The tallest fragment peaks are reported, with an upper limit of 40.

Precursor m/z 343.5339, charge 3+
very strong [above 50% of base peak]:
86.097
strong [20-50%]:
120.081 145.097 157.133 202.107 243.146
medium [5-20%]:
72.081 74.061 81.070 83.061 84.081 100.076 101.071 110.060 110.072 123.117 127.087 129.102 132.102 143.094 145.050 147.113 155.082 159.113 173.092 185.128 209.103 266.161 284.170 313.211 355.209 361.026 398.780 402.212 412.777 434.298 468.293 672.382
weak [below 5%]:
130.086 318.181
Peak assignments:
86.097  Imm-L/I
145.097  a2
157.133  internal AL-CO
120.081  Imm-F
672.382  y6
173.092  b2
110.072  Imm-H
284.170  y2
74.061  y1^2
84.081  Imm-K-NH3
129.102  y1-H2O
209.103  internal AH
355.209  y3
266.161  y2-H2O
155.082  b2-H2O
468.293  y4
147.113  y1
185.128  internal AL
130.086  y1-NH3
318.181  internal LGF
Match: ATALGFLAHK, probability 0.99
Theoretical neutral mass: 1027.5815 Da; Precursor mass error: -1.5 ppm; Explained intensity: 60%; Bonds covered: 6 of 9; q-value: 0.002; Protein match: Amine oxidase [flavin-containing] B (MAOB, P27338); Location: 504-513; Protein's organism: Homo sapiens; Residues whose order the peaks leave open: A1-T2, A3-L4, G5-F6

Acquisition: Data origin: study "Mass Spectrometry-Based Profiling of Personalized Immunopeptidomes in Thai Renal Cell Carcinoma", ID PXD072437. The sample was sourced from Homo sapiens. No digest: the peptides were measured without adding a protease. Instrument for these spectra: Q Exactive HF.